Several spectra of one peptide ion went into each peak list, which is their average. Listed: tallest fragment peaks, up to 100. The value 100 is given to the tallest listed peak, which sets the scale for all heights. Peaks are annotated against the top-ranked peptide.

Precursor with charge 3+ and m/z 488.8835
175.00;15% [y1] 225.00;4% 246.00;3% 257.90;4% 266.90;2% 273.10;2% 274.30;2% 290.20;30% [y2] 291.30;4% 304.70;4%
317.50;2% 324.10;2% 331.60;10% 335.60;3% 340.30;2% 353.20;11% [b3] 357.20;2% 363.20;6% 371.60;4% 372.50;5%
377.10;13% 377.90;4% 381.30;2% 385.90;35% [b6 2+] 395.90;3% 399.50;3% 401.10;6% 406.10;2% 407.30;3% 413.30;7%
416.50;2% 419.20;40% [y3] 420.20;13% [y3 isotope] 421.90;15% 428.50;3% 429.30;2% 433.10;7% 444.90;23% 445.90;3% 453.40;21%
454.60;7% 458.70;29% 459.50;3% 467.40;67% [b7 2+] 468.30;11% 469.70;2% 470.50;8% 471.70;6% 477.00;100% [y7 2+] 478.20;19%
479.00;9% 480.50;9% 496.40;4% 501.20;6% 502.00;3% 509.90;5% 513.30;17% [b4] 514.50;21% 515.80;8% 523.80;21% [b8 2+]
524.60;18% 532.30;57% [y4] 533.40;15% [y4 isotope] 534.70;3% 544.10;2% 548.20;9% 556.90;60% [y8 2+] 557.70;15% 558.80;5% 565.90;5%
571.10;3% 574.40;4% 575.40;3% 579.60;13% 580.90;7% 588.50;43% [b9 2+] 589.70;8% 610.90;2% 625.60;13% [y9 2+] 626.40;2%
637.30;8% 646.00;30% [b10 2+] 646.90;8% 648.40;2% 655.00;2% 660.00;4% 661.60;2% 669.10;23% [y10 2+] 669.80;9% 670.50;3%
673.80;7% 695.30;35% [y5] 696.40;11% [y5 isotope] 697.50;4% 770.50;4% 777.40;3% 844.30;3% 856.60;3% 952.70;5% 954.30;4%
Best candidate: KSHC[Carbamidomethyl]PC[Carbamidomethyl]YLEDR, probability 99%
PTMs: carbamidomethylation on C4 and carbamidomethylation on C6; Formula: C60H93N19O20S2; Calculated monoisotopic mass: 1463.6286 Da; Backbone bonds with an ion: 9 of 10; Source protein: Mucin-6 (MUC6, F1NBL0); Position in protein: 673-683; Protein's organism: Gallus gallus

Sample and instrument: Sample origin: Gallus gallus. The spectra were recorded with CID fragmentation. Fragment m/z values are accurate only to about 0.5.